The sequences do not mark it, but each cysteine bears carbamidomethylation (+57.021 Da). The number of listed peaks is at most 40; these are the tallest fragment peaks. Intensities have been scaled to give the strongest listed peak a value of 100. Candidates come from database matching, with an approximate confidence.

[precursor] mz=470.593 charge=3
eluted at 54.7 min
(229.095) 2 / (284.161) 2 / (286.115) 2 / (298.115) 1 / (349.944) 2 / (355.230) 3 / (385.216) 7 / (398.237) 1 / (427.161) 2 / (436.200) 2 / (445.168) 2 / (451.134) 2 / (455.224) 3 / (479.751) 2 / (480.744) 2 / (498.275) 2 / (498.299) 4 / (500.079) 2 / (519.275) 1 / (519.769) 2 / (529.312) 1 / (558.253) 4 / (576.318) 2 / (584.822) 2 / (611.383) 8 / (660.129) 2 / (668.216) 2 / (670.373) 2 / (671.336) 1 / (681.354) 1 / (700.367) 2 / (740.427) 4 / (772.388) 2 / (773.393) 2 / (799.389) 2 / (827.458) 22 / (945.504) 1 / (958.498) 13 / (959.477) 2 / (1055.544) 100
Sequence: AIGLPMSELITHK - 0.99
PTMs: none
Bond coverage: 8 of 12
Labelled peaks:
| m/z | ion |
|---|---|
| 355.230 | b4 |
| 385.216 | y3 |
| 479.751 | y8^2 |
| 498.299 | y4 |
| 519.275 | y9-H2O^2 |
| 519.769 | y9-NH3^2 |
| 558.253 | PMSEL internal |
| 584.822 | y10^2 |
| 611.383 | y5 |
| 671.336 | PMSELI internal |
| 740.427 | y6 |
| 799.389 | b8 |
| 827.458 | y7 |
| 958.498 | y8 |
| 1055.544 | y9 |

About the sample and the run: The proteins had been digested by trypsin.